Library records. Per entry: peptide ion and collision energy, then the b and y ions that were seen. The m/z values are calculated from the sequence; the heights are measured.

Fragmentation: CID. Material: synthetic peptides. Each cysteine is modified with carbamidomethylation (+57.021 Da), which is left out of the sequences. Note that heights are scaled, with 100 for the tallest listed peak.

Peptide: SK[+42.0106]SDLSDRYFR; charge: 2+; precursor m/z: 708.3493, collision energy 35
258.1448=7 = b(2)
322.1874=3 = y(2)
345.1768=7 = b(3)
378.6930=1 = y(5)++
422.2090=3 = y(6)++
460.2038=7 = b(4)
466.2276=1 = b(8)++
478.7511=100 = y(7)++
485.2507=24 = y(3)
536.2645=5 = y(8)++
547.7593=1 = b(9)++
573.2878=5 = b(5)
579.7805=8 = y(9)++
641.3518=59 = y(4)
660.3199=2 = b(6)
664.8333=3 = y(10)++
756.3787=1 = y(5)
775.3469=12 = b(7)
843.4108=2 = y(6)
931.4479=7 = b(8)
956.4948=6 = y(7)
1071.5217=2 = y(8)
1094.5112=9 = b(9)
1158.5538=2 = y(9)
1241.5797=20 = b(10)

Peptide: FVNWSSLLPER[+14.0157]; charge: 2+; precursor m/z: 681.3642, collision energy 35
247.1441=3 = b(2)
361.1870=11 = b(3)
415.2299=100 = y(3)
528.3140=49 = y(4)
547.2664=14 = b(4)
558.2958=11 = y(9)++
607.8300=2 = y(10)++
634.2984=11 = b(5)
641.3981=15 = y(5)
721.3304=4 = b(6)
728.4301=29 = y(6)
815.4622=47 = y(7)
834.4145=16 = b(7)
947.4985=47 = b(8)
1001.5414=13 = y(8)
1115.5844=16 = y(9)
1173.5939=2 = b(10)

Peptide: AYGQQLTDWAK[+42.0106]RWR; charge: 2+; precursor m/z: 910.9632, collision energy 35
361.1983=4 = y(2)
420.1878=2 = b(4)
548.2463=4 = b(5)
637.3436=2 = y(9)++
661.3304=8 = b(6)
687.4049=2 = y(4)
701.3729=2 = y(10)++
730.8677=2 = b(12)++
758.4420=3 = y(5)
762.3781=3 = b(7)
765.4022=2 = y(11)++
793.9130=12 = y(12)++
875.4446=2 = y(13)++
877.4050=25 = b(8)
944.5213=100 = y(6)
1059.5482=3 = y(7)
1160.5959=1 = y(8)
1460.7281=3 = b(12)
1646.8074=3 = b(13)

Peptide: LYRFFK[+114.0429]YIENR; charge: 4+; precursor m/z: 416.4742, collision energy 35
175.1190=4 = y(1)
266.1479=3 = y(4)++
277.1547=6 = b(2)
289.1619=35 = y(2)
290.6657=1 = b(4)++
323.8484=2 = b(6)+++
347.6796=4 = y(5)++
364.2000=5 = b(5)++
378.2028=7 = b(7)+++
433.2558=2 = b(3)
458.9117=7 = b(9)+++
462.9141=13 = y(9)+++
468.7485=9 = y(6)++
485.2689=10 = b(6)++
517.2686=100 = y(10)+++
531.2885=12 = y(4)
542.2827=4 = y(7)++
566.8005=16 = b(7)++
580.3242=1 = b(4)
615.8170=2 = y(8)++
623.3426=4 = b(8)++
694.3519=4 = y(5)
727.3926=2 = b(5)

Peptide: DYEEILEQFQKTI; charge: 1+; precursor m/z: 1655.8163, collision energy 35
489.3031=4 = y(4)
537.1827=24 = b(4)
636.3715=13 = y(5)
650.2668=49 = b(5)
763.3509=58 = b(6)
764.4301=67 = y(6)
892.3934=75 = b(7)
893.4727=100 = y(7)
1006.5568=27 = y(8)
1020.4520=44 = b(8)
1119.6409=18 = y(9)
1167.5204=96 = b(9)
1248.6835=11 = y(10)
1295.5790=16 = b(10)
1377.7261=5 = y(11)
1423.6740=5 = b(11)
1524.7217=69 = b(12)
1540.7893=20 = y(12)

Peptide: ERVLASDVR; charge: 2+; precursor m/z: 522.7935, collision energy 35
175.1190=4 = y(1)
274.1874=76 = y(2)
458.2722=8 = y(8)++
660.3675=1 = y(6)
759.4359=2 = y(7)
771.3995=100 = b(7)
870.4680=2 = b(8)

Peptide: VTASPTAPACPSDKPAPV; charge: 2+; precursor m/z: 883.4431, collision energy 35
359.1925=7 = b(4)
383.2289=5 = y(4)
456.2453=2 = b(5)
511.3239=8 = y(5)
557.2930=2 = b(6)
569.7817=2 = y(11)++
605.3002=5 = y(12)++
628.3301=25 = b(7)
704.3505=74 = y(14)++
713.3828=68 = y(7)
725.3828=2 = b(8)
740.8586=4 = b(15)++
747.8665=34 = y(15)++
776.3772=24 = b(16)++
783.3851=18 = y(16)++
796.4199=11 = b(9)
810.4356=45 = y(8)
824.9036=13 = b(17)++
833.9089=6 = y(17)++
956.4506=22 = b(10)
970.4662=10 = y(9)
1138.5562=100 = y(11)
1140.5354=24 = b(12)
1209.5933=12 = y(12)
1255.5624=3 = b(13)
1310.6409=3 = y(13)
1383.6573=5 = b(14)
1407.6937=16 = y(14)
1494.7257=2 = y(15)
1551.7472=15 = b(16)

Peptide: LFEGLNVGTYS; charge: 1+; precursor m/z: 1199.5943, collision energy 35
447.2238=1 = b(4)
526.2507=3 = y(5)
560.3079=3 = b(5)
640.2937=15 = y(6)
674.3508=11 = b(6)
753.3777=2 = y(7)
773.4192=59 = b(7)
810.3992=5 = y(8)
830.4407=8 = b(8)
931.4883=23 = b(9)
939.4418=11 = y(9)
1086.5103=2 = y(10)
1094.5516=100 = b(10)

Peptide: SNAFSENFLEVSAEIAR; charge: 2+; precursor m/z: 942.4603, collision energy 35
273.1194=2 = b(3)
359.2401=9 = y(3)
420.1878=3 = b(4)
488.2827=13 = y(4)
507.2198=2 = b(5)
559.3198=22 = y(5)
636.2624=3 = b(6)
646.3519=100 = y(6)
732.8701=5 = y(13)++
745.4203=50 = y(7)
750.3053=3 = b(7)
806.4043=11 = y(14)++
841.9229=4 = y(15)++
874.4629=54 = y(8)
897.3737=12 = b(8)
898.9443=5 = y(16)++
987.5469=49 = y(9)
1010.4578=8 = b(9)
1134.6154=22 = y(10)
1139.5004=13 = b(10)
1238.5688=29 = b(11)
1248.6583=25 = y(11)
1325.6008=7 = b(12)
1377.7009=12 = y(12)
1396.6379=3 = b(13)
1464.7329=26 = y(13)
1525.6805=5 = b(14)
1611.8013=6 = y(14)
1638.7646=6 = b(15)
1709.8018=3 = b(16)

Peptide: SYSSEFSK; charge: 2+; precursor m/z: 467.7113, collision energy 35
147.1128=1 = y(1)
234.1448=1 = y(2)
251.1026=32 = b(2)
338.1347=5 = b(3)
381.2133=2 = y(3)
424.1953=1 = y(7)++
425.1667=2 = b(4)
510.2558=2 = y(4)
597.2878=8 = y(5)
684.3199=100 = y(6)
788.3098=2 = b(7)

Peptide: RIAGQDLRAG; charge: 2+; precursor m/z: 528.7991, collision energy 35
270.1924=3 = b(2)
341.2296=1 = b(3)
416.2616=100 = y(4)
455.7645=10 = b(8)++
491.2831=2 = b(9)++
641.3365=94 = b(6)
754.4206=2 = b(7)
787.4057=2 = y(8)
900.4897=3 = y(9)